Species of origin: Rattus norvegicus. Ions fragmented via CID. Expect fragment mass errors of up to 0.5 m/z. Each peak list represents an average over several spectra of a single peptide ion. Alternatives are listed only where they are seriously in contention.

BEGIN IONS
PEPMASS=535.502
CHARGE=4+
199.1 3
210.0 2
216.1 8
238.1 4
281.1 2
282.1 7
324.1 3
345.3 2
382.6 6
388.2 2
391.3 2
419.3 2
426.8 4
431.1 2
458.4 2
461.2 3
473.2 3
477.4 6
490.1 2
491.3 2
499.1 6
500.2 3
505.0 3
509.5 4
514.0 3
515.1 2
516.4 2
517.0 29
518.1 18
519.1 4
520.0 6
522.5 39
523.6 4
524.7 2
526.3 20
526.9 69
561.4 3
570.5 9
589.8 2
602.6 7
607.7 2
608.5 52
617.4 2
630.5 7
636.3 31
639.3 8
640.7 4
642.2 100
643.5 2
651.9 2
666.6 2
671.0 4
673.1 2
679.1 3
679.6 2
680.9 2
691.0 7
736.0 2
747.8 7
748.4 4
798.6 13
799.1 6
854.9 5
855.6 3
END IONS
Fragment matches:
419.3,y3 +LMR
639.3,y10^2
691.0,y11^2 +C
747.8,y12^2 +N
798.6,y13^2 +T
854.9,y14^2 +L
570.5,y14^3
608.5,y15^3 +N
642.2,y16^3 +T
216.1,b2 +SQ
431.1,b4 +TN
526.3,b5-H2O
636.3,y5-NH3 or y16-H2O^3
Peptide matches:
- SQTNLTNCPFHDQPHLMR - 99%
Modified residues: none; Molecular formula: C90H139N29O28S2; Calculated monoisotopic mass: 2137.9786 Da; Matched intensity: 46%